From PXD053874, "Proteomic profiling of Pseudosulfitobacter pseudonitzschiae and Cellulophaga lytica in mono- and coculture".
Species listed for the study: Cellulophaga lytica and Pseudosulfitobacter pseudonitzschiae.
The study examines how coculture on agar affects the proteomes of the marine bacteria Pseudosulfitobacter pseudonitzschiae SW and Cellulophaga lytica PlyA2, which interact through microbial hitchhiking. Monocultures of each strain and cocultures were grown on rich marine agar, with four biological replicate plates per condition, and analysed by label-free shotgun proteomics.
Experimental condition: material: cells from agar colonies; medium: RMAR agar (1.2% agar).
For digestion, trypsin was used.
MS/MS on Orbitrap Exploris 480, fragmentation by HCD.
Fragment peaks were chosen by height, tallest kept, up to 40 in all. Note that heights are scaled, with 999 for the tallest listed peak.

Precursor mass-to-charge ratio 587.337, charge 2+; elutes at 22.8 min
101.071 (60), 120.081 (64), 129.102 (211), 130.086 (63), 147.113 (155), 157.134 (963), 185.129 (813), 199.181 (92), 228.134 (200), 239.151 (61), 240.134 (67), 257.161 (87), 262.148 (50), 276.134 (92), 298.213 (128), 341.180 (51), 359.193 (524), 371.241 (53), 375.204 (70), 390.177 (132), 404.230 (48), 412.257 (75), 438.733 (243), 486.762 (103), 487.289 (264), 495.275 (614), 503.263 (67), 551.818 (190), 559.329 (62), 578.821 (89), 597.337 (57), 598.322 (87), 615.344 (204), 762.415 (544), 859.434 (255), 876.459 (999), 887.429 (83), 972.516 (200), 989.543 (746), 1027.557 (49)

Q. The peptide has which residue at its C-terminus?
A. The residue is lysine (K).

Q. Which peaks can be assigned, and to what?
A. 101.07 (immonium Q), 120.08 (immonium F), 129.10 (y(1)-H2O), 130.09 (y(1)-NH3), 147.11 (y(1)), 157.13 (a(2)), 185.13 (b(2)), 228.13 (int. LN), 257.16 (int. QK), 276.13 (int. FQ), 298.21 (b(3)), 341.18 (y(3)-H2O), 359.19 (y(3)), 375.20 (int. LNF), 390.18 (int. NFQ), 404.23 (int. FQK), 412.26 (b(4)), 438.73 (y(7)²⁺), 486.76 (y(8)-NH3²⁺), 487.29 (y(4)), 495.28 (y(8)²⁺), 503.26 (int. LNFQ), 551.82 (y(9)²⁺), 559.33 (b(5)), 578.82 (precursor-NH3²⁺), 597.34 (y(5)-H2O), 598.32 (y(5)-NH3), 615.34 (y(5)), 762.42 (y(6)), 859.43 (y(7)-NH3), 876.46 (y(7)), 972.52 (y(8)-NH3), 989.54 (y(8)), 1027.56 (b(9))

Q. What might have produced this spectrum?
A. ALLNFQKPDK (confidence 0.99)